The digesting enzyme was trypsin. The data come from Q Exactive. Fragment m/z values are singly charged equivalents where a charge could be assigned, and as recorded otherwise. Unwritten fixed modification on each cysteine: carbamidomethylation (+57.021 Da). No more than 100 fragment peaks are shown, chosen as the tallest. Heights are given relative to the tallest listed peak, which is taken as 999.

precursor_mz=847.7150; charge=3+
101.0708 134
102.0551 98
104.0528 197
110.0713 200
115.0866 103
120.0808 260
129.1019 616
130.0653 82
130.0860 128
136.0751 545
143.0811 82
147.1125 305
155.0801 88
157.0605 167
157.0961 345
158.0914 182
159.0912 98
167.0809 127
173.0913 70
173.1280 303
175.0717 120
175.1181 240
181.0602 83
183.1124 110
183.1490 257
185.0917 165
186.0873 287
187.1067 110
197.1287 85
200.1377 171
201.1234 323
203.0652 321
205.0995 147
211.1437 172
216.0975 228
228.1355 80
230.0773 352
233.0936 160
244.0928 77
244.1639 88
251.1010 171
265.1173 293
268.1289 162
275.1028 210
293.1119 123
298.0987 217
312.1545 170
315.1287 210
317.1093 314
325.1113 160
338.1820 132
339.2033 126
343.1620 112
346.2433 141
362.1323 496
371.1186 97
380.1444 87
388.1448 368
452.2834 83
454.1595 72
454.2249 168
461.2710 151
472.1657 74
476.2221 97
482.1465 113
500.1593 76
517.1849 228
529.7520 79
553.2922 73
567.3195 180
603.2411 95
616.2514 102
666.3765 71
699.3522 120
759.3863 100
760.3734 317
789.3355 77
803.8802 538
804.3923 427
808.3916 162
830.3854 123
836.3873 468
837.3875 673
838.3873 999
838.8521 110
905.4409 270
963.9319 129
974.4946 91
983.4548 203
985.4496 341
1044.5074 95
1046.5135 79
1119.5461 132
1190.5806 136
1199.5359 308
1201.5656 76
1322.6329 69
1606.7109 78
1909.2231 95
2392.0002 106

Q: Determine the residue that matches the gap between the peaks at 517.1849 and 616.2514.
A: Peak-to-peak difference 99.0665; matches valine (V), residue mass 99.0684.

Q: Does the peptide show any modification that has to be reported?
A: None.

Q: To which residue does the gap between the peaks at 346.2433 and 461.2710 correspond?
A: gap=115.0277; residue=aspartate (D); residue mass=115.0269

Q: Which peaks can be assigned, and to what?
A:
y1: 147.11
y3: 346.24
y4: 461.27
y8: 905.44
y10: 1119.55
y11: 1190.58
y15++: 803.88
b2: 203.07
b3: 317.11
b4: 388.14
b5: 517.18
b6: 616.25
y1-H2O: 129.10
y1-NH3: 130.09
y16-H2O++: 838.39
b4-NH3: 371.12
b5-NH3: 500.16
a2: 175.07
internal-NAE: 315.13
internal-PSTMAD: 603.24
immonium E: 102.06
immonium M: 104.05

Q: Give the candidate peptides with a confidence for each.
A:
#1 SDNAEVTMSPSTMADVTDVEDAKK, 0.99

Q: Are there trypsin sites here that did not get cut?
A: 1 skipped, after K23.

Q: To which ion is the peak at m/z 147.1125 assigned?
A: The peak at m/z 147.1125 is the ion y1, which here means the last residue (K), charge 1+.

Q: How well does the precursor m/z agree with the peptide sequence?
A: The error is -1.0 ppm relative to the theoretical m/z of 847.7159.

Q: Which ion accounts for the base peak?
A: m/z 838.3873, ion y16-H2O++, the last 16 residues (SPSTMADVTDVEDAKK), charge 2+ after loss of water.